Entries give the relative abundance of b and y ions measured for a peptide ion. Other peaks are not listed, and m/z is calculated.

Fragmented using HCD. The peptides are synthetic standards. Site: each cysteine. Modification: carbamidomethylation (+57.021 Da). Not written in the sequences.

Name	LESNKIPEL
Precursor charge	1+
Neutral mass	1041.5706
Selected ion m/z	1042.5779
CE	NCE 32
       Ion m/z norm. int. (%)          label
       243.134             10             b2
       358.197              8             y3
       444.209             12             b4
       471.281              3             y4
       572.304             31             b5
       685.388            100             b6

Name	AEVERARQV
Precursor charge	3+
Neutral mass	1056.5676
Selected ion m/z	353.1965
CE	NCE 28
       Ion m/z norm. int. (%)          label
       201.087             13             b2
       315.196             15           y5++
       379.717             55           y6++
       429.251             98           y7++
       493.773            100           y8++

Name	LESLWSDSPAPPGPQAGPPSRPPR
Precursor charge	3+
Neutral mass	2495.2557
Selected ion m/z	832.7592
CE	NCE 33
       Ion m/z norm. int. (%)          label
       175.119              5             y1
       243.134             31             b2
       272.172              5             y2
       330.166             33             b3
       355.209              1           y6++
       369.224             11             y3
       403.735              2           y7++
       432.246              2           y8++
       443.250              4             b4
       467.764              1           y9++
       580.320              5          y11++
       608.831              3          y12++
       629.329              6             b5
       657.357             12          y13++
       705.884             67          y14++
       716.361              2             b6
       741.402              8          y15++
       789.929             67          y16++
       833.445            100          y17++
       863.485              2             y8
       890.958             22          y18++
       934.474             62          y19++
      1027.514             41          y20++
      1084.056              4          y21++
      1127.572             10          y22++
      1192.093              2          y23++
      1313.707              2            y13

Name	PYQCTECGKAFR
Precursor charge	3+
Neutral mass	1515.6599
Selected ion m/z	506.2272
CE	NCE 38
       Ion m/z norm. int. (%)          label
       175.119             41             y1
       261.123             30             b2
       261.163              2           y4++
       289.674              4           y5++
       322.187             27             y2
       369.689             29           y6++
       389.182             25             b3
       393.224             76             y3
       434.211              8           y7++
       484.735             14           y8++
       521.319             23             y4
       549.213              6             b4
       564.750             26           y9++
       578.341             87             y5
       628.779              6          y10++
       650.260              3             b5
       710.311              6          y11++
       738.372            100             y6
       779.303              2             b6
       867.414             55             y7
       968.462             60             y8
      1128.492             60             y9
      1256.551              2            y10

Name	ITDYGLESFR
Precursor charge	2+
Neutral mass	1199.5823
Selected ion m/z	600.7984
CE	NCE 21
       Ion m/z norm. int. (%)          label
       175.119              3             y1
       215.139             62             b2
       322.187              4             y2
       330.166             26             b3
       409.219             13             y3
       436.219              2           y7++
       493.229             12             b4
       493.733              5           y8++
       538.262             25             y4
       544.256             17           y9++
       550.251              9             b5
       651.346             14             y5
       663.335              8             b6
       708.367             63             y6
       792.377              5             b7
       871.431             31             y7
       879.409              1             b8
       986.458            100             y8
      1026.478              1             b9
      1087.505             35             y9

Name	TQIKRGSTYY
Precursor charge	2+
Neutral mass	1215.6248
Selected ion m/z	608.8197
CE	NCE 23
       Ion m/z norm. int. (%)          label
       182.081              8             y1
       230.114             53             b2
       343.198             11             b3
       345.145             16             y2
       436.751              7           b8++
       494.267             16           y8++
       518.283            100           b9++
       558.296              8           y9++
       590.246              2             y5
       627.394              5             b5
       746.347             12             y6
       771.447              6             b7
       872.495              9             b8
       874.442             22             y7
       987.526             44             y8
      1035.558              7             b9

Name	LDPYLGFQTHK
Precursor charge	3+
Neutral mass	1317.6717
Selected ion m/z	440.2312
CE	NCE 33
       Ion m/z norm. int. (%)          label
       147.113             40             y1
       229.118             64             b2
       284.172             29             y2
       385.219             33             y3
       415.730             16           y7++
       497.261             15           y8++
       513.278             15             y4
       545.788             39           y9++
       660.346             14             y5
       717.368            100             y6
       830.452             96             y7
       993.515             40             y8

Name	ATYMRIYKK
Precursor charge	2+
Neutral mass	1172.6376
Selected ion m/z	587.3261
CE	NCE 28
       Ion m/z norm. int. (%)          label
       147.113             67             y1
       173.092             14             b2
       275.208             21             y2
       551.807             18           y8++
       838.497             16             y6
       899.444             48             b7
      1001.560             37             y7
      1027.539            100             b8

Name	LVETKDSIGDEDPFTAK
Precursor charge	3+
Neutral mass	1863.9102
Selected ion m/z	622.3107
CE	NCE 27
       Ion m/z norm. int. (%)          label
       147.113              5             y1
       213.160             59             b2
       218.150              7             y2
       282.163              6           y5++
       319.198              9             y3
       339.676              1           y6++
       342.202              4             b3
       387.206              1           b7++
       404.198              1           y7++
       443.250              2             b4
       443.748              1           b8++
       461.711              1           y8++
       466.266              2             y4
       490.222              1           y9++
       529.772              1          b10++
       546.764              1          y10++
       563.319             70             y5
       571.345              1             b5
       594.293              2          b11++
       651.807              1          b12++
       678.346             16             y6
       686.372              2             b6
       700.333              1          b13++
       711.841             12          y13++
       762.365             22          y14++
       773.404             12             b7
       807.388             13             y7
       826.886            100          y15++
       876.420             24          y16++
       886.488              3             b8
       922.415              7             y8
       943.509              1             b9
       979.437             36             y9
      1058.536              1            b10
      1092.521              5            y10
      1179.553              5            y11
      1294.580              6            y12
      1302.606              1            b12
      1422.675              1            y13

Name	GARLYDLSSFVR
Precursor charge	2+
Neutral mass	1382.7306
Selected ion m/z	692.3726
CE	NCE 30
       Ion m/z norm. int. (%)          label
       129.066              6             b2
       175.119             32             y1
       274.187              1             y2
       285.167             12             b3
       398.251              2             b4
       421.256              1             y3
       508.288              3             y4
       561.314              4             b5
       595.320              9             y5
       628.343              3          y10++
       663.862              2          y11++
       676.341             96             b6
       708.404            100             y6
       789.425              5             b7
       823.431             15             y7
       876.457              4             b8
       963.489              9             b9
       986.494             21             y8
      1099.578             23             y9
      1110.558             17            b10
      1209.626             15            b11

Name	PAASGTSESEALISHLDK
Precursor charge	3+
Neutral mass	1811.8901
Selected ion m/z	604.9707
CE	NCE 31
       Ion m/z norm. int. (%)          label
       147.113             19             y1
       169.097             52             b2
       240.134             28             b3
       256.645              3           y4++
       262.140             16             y2
       300.161              6           y5++
       327.166             11             b4
       356.703             12           y6++
       375.224             17             y3
       384.188              6             b5
       413.245             12           y7++
       448.764             16           y8++
       485.235             13             b6
       512.283             23             y4
       556.801             11          y10++
       572.267              8             b7
       599.315            100             y5
       621.322              5          y11++
       664.838              8          y12++
       701.310             23             b8
       712.399             80             y6
       715.362              8          y13++
       743.873             13          y14++
       787.389             21          y15++
       788.342             10             b9
       822.907             28          y16++
       825.483             45             y7
       833.900              4          b17++
       858.426             23          y17++
       896.520             45             y8
       917.385             21            b10
       988.422             24            b11
      1025.563             14             y9
      1101.506              7            b12
      1112.595             20            y10
      1241.637              6            y11
      1328.669              6            y12

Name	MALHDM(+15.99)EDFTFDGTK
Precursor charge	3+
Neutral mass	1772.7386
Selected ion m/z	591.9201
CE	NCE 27
       Ion m/z norm. int. (%)          label
       147.113             13             y1
       203.085             17             b2
       305.182             35             y3
       334.666             15           y6++
       420.209             32             y4
       480.184             53           b8++
       567.277             76             y5
       568.255             15             b5
       668.325            100             y6
       715.290             18             b6
       729.796             15          y12++
       786.338             39          y13++
       815.393             48             y7
       821.856             98          y14++
       844.333             28             b7
       930.420             32             y8
       959.360             73             b8

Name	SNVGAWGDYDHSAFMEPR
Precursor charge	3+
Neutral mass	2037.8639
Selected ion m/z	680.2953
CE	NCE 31
       Ion m/z norm. int. (%)          label
       175.119              5             y1
       202.082            100             b2
       272.172             59             y2
       301.151              9             b3
       340.165              1           y5++
       358.172              4             b4
       401.214              7             y3
       429.209              4             b5
       487.729              9           y8++
       532.255              9             y4
       545.243              3           y9++
       615.289              1             b6
       626.774             10          y10++
       679.323             14             y5
       684.288              9          y11++
       712.799             46          y12++
       750.360             14             y6
       805.838             49          y13++
       837.392             30             y7
       841.357             19          y14++
       869.868             64          y15++
       919.402             15          y16++
       974.451             21             y8
      1089.478             14             y9
      1252.542              7            y10
      1367.568              3            y11
      1424.590             12            y12